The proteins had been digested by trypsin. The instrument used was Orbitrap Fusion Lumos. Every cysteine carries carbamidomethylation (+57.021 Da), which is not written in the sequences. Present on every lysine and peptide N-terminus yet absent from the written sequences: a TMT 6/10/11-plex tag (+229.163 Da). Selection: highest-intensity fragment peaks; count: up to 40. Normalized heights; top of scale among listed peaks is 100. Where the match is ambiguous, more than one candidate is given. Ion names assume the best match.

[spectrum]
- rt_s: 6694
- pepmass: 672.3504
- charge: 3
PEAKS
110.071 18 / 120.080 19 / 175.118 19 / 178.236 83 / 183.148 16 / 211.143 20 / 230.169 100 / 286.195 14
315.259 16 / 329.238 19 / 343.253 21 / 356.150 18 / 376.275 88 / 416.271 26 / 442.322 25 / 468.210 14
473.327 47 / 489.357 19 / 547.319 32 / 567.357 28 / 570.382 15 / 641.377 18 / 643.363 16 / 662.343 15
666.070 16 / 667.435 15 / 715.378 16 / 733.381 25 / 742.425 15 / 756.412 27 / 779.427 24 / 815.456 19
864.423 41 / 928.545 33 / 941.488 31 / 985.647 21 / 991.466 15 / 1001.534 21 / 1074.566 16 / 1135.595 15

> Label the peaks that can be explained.
175.118 = y1 +R; 547.319 = y5; 662.343 = y6 +N[+0.9840]; 733.381 = y7 +A; 864.423 = y8 +M; 1074.566 = y10 +PL; 329.238 = b1 +V; 416.271 = b2 +S; 641.377 = b4 +PQ; 756.412 = b5 +D; 941.488 = b7 +AN; 715.378 = y7-H2O; 230.169 = tag ion

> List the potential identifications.
VSPQDANPLMAN[+0.9840]GTLTR (confident)

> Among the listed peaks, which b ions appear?
b1, b2, b4, b5 and b7.

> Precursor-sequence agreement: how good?
We calculate m/z 672.3525, so the error is -3.1 ppm.